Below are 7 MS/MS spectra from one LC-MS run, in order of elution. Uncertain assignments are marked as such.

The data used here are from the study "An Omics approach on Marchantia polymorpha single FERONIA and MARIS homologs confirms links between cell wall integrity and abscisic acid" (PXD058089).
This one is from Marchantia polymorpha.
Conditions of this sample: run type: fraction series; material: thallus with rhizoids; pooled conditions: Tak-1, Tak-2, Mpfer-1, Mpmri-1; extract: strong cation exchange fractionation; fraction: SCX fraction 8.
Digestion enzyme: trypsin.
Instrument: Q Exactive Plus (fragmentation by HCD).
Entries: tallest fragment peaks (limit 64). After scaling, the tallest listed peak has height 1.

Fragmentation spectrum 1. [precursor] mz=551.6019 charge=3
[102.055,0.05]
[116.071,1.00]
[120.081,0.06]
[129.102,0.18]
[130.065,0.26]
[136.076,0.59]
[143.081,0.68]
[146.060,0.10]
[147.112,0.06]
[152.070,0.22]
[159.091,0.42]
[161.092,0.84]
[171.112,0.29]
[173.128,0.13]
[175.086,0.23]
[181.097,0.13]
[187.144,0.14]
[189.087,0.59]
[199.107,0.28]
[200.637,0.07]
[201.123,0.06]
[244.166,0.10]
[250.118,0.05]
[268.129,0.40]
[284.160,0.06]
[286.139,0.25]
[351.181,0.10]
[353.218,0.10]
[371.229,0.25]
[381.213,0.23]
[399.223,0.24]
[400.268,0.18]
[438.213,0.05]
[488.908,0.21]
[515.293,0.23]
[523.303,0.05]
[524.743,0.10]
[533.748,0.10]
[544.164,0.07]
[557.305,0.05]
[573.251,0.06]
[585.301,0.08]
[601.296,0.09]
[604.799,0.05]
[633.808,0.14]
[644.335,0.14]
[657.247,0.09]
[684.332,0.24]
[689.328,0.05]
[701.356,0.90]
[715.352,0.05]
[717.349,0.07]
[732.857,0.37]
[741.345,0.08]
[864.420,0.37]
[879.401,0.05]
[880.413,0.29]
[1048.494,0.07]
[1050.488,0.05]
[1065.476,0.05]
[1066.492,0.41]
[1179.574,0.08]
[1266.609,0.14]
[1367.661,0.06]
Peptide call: STPTSIW(ox)YGEDRPK - 75%
Measured neutral mass: 1651.784 Da
Labelled peaks:
- y6, 701.356
- a2, 161.092
- imm Y, 136.076
- b2, 189.087
- imm W, 159.091
- y8, 1066.492
- b3-H2O, 268.129
- y7, 864.420
- y12++, 732.857
- int(TP-CO), 171.112
- int(TP), 199.107
- b3, 286.139
- y11++, 684.332
- int(PTSI), 399.223
- y4, 515.293
- y12+++, 488.908
- y1-H2O, 129.102
- y3, 400.268
- y10, 1266.609
- y10++, 633.808
- y5, 644.335
- int(SI-CO), 173.128
- int(TP-H2O), 181.097
- y8++, 533.748
- y8-H2O++, 524.743
- y6++, 351.181
- y2, 244.166
- int(PTSIW(ox)), 601.296
- y9, 1179.574
- y3++, 200.637
- y1, 147.112
- int(SI), 201.123
- y11, 1367.661
- imm E, 102.055

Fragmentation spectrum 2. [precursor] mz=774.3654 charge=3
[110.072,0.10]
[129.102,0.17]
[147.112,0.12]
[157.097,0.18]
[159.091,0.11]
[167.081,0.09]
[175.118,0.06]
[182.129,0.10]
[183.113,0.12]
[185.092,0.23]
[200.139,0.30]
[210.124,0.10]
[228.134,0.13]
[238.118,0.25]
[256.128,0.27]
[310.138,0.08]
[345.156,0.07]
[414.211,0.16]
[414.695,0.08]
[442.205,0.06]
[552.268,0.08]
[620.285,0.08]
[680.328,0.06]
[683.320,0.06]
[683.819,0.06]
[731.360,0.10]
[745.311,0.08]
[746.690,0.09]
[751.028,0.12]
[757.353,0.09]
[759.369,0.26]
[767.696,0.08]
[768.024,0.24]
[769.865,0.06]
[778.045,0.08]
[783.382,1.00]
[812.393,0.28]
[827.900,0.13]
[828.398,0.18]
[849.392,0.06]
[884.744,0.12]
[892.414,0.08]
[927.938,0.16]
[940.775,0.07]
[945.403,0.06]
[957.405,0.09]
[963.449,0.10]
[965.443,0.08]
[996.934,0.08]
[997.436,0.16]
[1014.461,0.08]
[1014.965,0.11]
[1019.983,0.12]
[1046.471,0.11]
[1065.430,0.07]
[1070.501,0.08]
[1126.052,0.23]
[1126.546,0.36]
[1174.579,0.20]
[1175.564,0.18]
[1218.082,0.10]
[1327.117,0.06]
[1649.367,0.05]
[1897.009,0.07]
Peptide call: QVVSGTMYHM(ox)VIEAHGDDSVK picked at isotope +2 - 65%; QVVSGTM(ox)YHMVIEAHGDDSVK picked at isotope +2 - 20%
Same sequence; the site is what is uncertain.
Measured neutral mass: 2320.074 Da (M+2 peak)
Labelled peaks (top candidate):
- a2, 200.139
- precursor-NH3+++, 768.024
- y8, 828.398
- y1-H2O, 129.102
- y18++ M+1, 997.436
- b2, 228.134
- y1, 147.112
- y19++, 1046.471
- imm H, 110.072
- b2-H2O, 210.124
- y7, 757.353
- y6, 620.285
- precursor-H2O+++, 767.696
- y18++, 996.934
- y10, 1070.501
- y8++, 414.695
- b8-NH3, 849.392

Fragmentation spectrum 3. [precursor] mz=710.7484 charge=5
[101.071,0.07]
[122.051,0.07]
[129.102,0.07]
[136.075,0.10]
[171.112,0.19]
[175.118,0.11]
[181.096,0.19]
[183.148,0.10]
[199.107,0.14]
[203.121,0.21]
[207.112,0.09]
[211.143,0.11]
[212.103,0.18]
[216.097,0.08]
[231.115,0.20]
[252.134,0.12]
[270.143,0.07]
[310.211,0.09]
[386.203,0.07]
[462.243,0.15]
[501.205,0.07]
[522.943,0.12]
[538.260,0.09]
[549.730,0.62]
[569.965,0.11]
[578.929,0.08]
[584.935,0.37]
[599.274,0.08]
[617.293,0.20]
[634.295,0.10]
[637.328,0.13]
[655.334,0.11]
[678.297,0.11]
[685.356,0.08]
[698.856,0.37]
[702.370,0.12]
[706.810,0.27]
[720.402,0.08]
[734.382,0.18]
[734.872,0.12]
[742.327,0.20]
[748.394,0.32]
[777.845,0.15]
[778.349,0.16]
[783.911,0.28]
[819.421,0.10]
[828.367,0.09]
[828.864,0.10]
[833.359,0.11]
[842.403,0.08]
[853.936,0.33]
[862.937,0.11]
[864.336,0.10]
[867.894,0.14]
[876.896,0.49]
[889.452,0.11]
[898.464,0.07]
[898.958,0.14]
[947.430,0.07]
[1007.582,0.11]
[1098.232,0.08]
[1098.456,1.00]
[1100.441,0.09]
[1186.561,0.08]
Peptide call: MVEKEPQKSEPIVAASAPTAAGSAVPHDDGDTWR picked at isotope +2 - 99%
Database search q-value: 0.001 | Measured neutral mass: 3548.706 Da (M+2 peak)
Labelled peaks:
- y9, 1098.456
- y9++, 549.730
- y17++, 876.896
- y17+++, 584.935
- b12++, 698.856
- b16-H2O++, 853.936
- b13++, 748.394
- b14++, 783.911
- y13++, 706.810
- a2, 203.121
- b5, 617.293
- b2, 231.115
- y14++, 742.327
- int(PT-H2O), 181.096
- int(VA), 171.112
- y15++ M+1, 778.349
- y3, 462.243
- y15++, 777.845
- y17-H2O++, 867.894
- int(PT), 199.107
- b17++ M+1, 898.958
- int(APT-H2O), 252.134
- b14+++, 522.943
- b16++, 862.937
- y12++, 678.297
- y1, 175.118
- b17-H2O++, 889.452
- int(PI), 211.143
- int(PI-CO), 183.148
- y16++ M+1, 828.864
- y5, 634.295
- b15++, 819.421
- y7, 864.336
- int(PIV), 310.211
- y16++, 828.367
- int(AGS), 216.097
- b10, 1186.561
- b7, 842.403
- y8++, 501.205
- int(APT), 270.143
- b17++, 898.464
- imm Q, 101.071

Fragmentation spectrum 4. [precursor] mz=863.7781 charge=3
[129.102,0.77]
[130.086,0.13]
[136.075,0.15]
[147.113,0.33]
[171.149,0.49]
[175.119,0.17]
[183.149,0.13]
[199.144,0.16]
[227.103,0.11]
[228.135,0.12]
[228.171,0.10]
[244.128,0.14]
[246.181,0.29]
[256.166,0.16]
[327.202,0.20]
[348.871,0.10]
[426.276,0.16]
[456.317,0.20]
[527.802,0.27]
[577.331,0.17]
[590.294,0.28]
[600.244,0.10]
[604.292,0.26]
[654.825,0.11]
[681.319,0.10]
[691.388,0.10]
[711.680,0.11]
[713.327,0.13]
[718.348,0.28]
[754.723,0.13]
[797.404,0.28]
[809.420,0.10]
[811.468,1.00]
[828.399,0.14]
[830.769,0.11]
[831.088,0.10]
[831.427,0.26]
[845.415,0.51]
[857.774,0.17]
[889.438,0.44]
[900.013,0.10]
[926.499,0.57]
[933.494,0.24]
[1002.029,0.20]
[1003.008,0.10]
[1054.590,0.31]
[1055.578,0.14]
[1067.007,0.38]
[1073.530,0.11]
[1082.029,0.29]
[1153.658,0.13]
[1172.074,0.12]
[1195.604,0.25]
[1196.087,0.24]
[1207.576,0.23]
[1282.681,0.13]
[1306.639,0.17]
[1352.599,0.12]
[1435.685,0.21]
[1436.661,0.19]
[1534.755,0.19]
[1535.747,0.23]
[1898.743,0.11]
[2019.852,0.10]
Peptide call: VVGAVC(cam)HGPC(cam)GLVEVKDPSGNPIVK picked at isotope +1 - 90%
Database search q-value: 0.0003 | Measured neutral mass: 2588.312 Da (M+1 peak)
Labelled peaks:
- y8, 811.468
- y1-H2O, 129.102
- y9, 926.499
- a2, 171.149
- b17++, 889.438
- b21++, 1067.007
- y1, 147.113
- y10, 1054.590
- y2, 246.181
- y20++, 1082.029
- y23+++, 797.404
- b14++, 718.348
- y10++, 527.802
- b12++, 604.292
- y23++, 1195.604
- y18++, 933.494
- b15 M+1, 1535.747
- b12, 1207.576
- b14, 1435.685
- y4, 456.317
- b4, 327.202
- y19++, 1002.029
- b15, 1534.755
- precursor-NH3+++, 857.774
- y11++, 577.331
- b13, 1306.639
- b2, 199.144
- b5, 426.276
- b3, 256.166
- int(KD), 244.128
- y12, 1282.681
- y1-NH3, 130.086
- y11, 1153.658
- b23++, 1172.074
- int(VGA), 228.135
- y20-NH3++, 1073.530
- a3, 228.171
- y13++, 691.388

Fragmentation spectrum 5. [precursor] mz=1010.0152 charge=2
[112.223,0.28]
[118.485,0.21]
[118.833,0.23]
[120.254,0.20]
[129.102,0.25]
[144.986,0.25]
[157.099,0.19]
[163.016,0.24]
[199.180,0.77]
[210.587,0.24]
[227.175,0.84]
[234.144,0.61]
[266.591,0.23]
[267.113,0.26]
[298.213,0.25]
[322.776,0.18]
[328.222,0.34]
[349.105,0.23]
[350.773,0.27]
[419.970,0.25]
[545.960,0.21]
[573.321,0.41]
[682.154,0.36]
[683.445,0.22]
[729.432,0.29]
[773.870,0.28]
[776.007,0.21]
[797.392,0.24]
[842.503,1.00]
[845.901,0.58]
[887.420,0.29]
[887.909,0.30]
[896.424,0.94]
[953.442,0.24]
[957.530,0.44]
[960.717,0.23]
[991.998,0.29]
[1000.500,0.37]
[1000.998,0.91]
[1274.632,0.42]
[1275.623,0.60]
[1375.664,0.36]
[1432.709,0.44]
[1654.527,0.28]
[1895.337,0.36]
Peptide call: LLTSGNGTGMEDIRPLESK picked at isotope +1 - 99%
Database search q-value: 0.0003 | Measured neutral mass: 2018.016 Da (M+1 peak)
Labelled peaks:
- y7, 842.503
- y17++, 896.424
- precursor-NH3++, 1000.998
- b2, 227.175
- a2, 199.180
- y2, 234.144
- y16++, 845.901
- y8, 957.530
- y13, 1432.709
- y11, 1274.632
- y5, 573.321
- precursor-H2O++, 1000.500
- y12, 1375.664
- b3, 328.222
- y17-NH3++, 887.909
- y6, 729.432
- y17-H2O++, 887.420
- y14++, 773.870
- y1-H2O, 129.102

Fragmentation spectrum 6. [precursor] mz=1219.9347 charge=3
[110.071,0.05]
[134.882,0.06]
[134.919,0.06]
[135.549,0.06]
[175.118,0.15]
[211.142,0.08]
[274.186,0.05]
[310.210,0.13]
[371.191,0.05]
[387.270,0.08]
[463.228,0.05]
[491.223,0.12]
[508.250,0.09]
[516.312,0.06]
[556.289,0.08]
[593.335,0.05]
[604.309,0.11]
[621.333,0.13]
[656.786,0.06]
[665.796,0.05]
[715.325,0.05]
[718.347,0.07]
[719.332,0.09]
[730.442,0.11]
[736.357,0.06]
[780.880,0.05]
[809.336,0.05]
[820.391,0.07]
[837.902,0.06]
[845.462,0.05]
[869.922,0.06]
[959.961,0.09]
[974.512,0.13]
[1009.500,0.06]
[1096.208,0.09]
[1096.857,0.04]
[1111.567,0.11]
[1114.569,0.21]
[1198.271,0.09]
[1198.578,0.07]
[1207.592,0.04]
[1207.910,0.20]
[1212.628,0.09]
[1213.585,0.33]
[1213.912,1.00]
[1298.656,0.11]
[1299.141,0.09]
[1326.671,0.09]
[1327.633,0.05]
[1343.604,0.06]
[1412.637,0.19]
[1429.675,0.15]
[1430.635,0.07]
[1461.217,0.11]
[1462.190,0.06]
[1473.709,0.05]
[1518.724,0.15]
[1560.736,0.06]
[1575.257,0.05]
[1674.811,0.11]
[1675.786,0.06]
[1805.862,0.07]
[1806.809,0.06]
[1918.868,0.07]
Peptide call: QIEHLN(deam)GTYGSEVPLVLMNSFNTHEDTLEIVR picked at isotope +1 - 90%
Measured neutral mass: 3656.782 Da (M+1 peak)
Labelled peaks:
- precursor-NH3+++, 1213.912
- precursor-H2O+++, 1213.585
- y19++, 1114.569
- b13-NH3, 1412.637
- b13, 1429.675
- y1, 175.118
- y27++, 1518.724
- b5, 621.333
- y8, 974.512
- int(VPL), 310.210
- b4-NH3, 491.223
- y6, 730.442
- y26++, 1461.217
- b5-NH3, 604.309
- y9, 1111.567
- y14, 1674.811
- y29+++, 1096.208
- y16++, 959.961
- b4, 508.250
- b6-NH3, 719.332
- y11, 1326.671
- y10, 1212.628
- int(PL), 211.142
- y3, 387.270
- y9++, 556.289
- y15, 1805.862
- b15++, 820.391
- b6-H2O, 718.347
- y17++, 1009.500
- b16++, 869.922
- b12-H2O++, 656.786
- y14++, 837.902
- y13, 1560.736
- b6, 736.357
- y4, 516.312
- imm H, 110.071
- y7, 845.462
- y12, 1473.709
- y13++, 780.880
- y28++, 1575.257
- b13++, 715.325
- b12++, 665.796
- a5, 593.335
- b3, 371.191
- y2, 274.186

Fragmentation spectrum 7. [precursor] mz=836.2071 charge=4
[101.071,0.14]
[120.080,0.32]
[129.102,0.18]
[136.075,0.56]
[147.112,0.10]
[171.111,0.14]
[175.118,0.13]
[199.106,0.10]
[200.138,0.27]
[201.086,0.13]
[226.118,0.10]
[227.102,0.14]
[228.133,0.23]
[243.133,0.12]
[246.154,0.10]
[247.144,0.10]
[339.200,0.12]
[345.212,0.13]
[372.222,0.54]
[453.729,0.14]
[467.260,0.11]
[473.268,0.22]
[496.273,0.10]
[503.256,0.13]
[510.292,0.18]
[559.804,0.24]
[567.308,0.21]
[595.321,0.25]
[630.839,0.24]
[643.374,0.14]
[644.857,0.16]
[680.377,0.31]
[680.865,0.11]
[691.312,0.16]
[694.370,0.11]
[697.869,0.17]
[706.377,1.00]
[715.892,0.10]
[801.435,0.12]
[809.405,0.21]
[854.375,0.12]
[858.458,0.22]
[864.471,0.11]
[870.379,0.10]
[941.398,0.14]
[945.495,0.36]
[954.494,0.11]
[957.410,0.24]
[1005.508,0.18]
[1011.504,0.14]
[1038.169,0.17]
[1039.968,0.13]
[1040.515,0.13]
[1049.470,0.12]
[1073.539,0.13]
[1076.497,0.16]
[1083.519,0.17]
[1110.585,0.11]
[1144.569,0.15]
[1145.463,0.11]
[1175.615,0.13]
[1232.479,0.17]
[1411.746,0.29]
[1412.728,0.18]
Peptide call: AVPELGPTVDPVLAALESGLPGLAQSGGTGLTPQK picked at isotope +1 - 90%
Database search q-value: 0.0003 | Measured neutral mass: 3340.799 Da (M+1 peak)
Labelled peaks:
- y15++, 706.377
- y3, 372.222
- y10, 945.495
- y15, 1411.746
- y4-H2O++, 228.133
- y9, 858.458
- y4, 473.268
- b6, 567.308
- y1-H2O, 129.102
- b5, 510.292
- y15-NH3++, 697.869
- y12, 1144.569
- imm Q, 101.071
- y6, 643.374
- b2, 171.111
- b12, 1175.615
- y11, 1073.539
- int(PGLA), 339.200
- y8, 801.435
- b9, 864.471
- int(PGLAQ), 467.260
- y1, 147.112